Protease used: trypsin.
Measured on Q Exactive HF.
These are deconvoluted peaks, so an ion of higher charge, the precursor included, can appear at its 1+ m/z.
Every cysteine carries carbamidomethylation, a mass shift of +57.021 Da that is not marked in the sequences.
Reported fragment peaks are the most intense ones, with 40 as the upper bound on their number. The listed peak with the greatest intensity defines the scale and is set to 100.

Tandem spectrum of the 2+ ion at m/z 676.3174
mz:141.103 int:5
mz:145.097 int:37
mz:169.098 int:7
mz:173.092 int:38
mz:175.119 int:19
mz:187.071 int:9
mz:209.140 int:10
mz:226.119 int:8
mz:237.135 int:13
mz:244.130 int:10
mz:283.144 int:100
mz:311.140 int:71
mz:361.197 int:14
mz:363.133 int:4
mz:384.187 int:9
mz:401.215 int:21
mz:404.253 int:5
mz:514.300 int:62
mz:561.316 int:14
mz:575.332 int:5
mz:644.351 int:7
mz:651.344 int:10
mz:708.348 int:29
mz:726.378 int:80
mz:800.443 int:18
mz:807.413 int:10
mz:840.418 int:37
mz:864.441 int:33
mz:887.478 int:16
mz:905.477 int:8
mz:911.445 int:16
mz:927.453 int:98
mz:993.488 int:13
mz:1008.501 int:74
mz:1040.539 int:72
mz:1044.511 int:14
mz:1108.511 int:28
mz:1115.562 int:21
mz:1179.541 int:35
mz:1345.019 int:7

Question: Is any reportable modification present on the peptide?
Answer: Yes, the following: oxidation on M8.

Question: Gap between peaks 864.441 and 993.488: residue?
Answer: The step is 129.047; glutamate (E) has residue mass 129.043 and matches it.

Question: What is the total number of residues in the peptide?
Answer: 12 residues long.

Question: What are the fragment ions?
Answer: 175.119 [y1]; 361.197 [y2]; 561.316 [y4]; 708.348 [y5]; 807.413 [y6]; 864.441 [y7]; 993.488 [y8]; 1108.511 [y9]; 1179.541 [y10]; 173.092 [b2]; 244.130 [b3]; 644.351 [y5-CH4SO]; 800.443 [y7-CH4SO]; 1044.511 [y9-CH4SO]; 226.119 [b3-H2O]; 145.097 [a2]

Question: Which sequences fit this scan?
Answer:
* TAADEGVM(ox)SLWR | 99%

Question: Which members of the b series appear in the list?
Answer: b2 and b3.

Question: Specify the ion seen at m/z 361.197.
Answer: The identity of the m/z 361.197 peak is y2: the last 2 residues (WR), charge 1+.